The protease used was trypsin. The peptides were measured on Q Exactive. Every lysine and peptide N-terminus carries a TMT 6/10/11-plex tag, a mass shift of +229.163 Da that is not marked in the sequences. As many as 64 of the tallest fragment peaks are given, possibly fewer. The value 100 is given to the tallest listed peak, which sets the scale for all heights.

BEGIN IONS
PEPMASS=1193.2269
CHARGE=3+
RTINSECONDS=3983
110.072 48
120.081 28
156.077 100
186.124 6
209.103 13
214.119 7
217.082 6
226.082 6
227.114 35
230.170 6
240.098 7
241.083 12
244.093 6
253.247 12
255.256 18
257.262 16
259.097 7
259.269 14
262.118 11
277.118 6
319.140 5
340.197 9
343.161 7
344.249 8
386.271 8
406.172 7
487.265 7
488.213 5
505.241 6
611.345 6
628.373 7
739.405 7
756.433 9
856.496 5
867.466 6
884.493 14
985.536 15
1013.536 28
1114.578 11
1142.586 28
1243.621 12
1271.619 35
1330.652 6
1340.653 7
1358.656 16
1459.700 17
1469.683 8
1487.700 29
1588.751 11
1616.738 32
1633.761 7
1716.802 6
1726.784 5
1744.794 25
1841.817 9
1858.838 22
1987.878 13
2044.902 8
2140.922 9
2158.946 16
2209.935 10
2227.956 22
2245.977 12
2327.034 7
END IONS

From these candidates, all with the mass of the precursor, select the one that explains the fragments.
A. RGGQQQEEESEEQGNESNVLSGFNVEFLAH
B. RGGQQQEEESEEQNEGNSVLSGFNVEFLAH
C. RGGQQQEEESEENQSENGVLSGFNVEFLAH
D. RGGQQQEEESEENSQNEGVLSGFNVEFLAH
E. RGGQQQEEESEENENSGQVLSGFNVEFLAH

B; RGGQQQEEESEEQNEGNSVLSGFNVEFLAH. The number of matched b and y ions is 17 for A, 20 for B, 16 for C, 15 for D and 15 for E.

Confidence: 0.99
Assigned peaks: 156.077 is y1; 227.114 is y2; 340.197 is y3; 487.265 is y4; 386.271 is b1; 628.373 is b4; 756.433 is b5; 884.493 is b6; 1013.536 is b7; 1142.586 is b8; 1271.619 is b9; 1358.656 is b10; 1487.700 is b11; 1616.738 is b12; 1744.794 is b13; 1858.838 is b14; 1987.878 is b15; 2044.902 is b16; 2158.946 is b17; 2245.977 is b18; 209.103 is y2-H2O; 611.345 is b4-NH3; 739.405 is b5-NH3; 867.466 is b6-NH3; 1469.683 is b11-H2O; 1726.784 is b13-H2O; 1841.817 is b14-NH3; 2140.922 is b17-H2O; 2227.956 is b18-H2O; 2327.034 is b19-H2O; 856.496 is a6; 985.536 is a7; 1114.578 is a8; 1243.621 is a9; 1330.652 is a10; 1459.700 is a11; 1588.751 is a12; 1716.802 is a13; 186.124 is int(NV-CO); 214.119 is int(NV); 217.082 is int(ES); 226.082 is int(NE-H2O); 244.093 is int(NE); 262.118 is int(FN); 277.118 is int(EF); 319.140 is int(GFN); 343.161 is int(NVE); 406.172 is int(SGFN); 110.072 is imm(H); 120.081 is imm(F); 230.170 is tag ion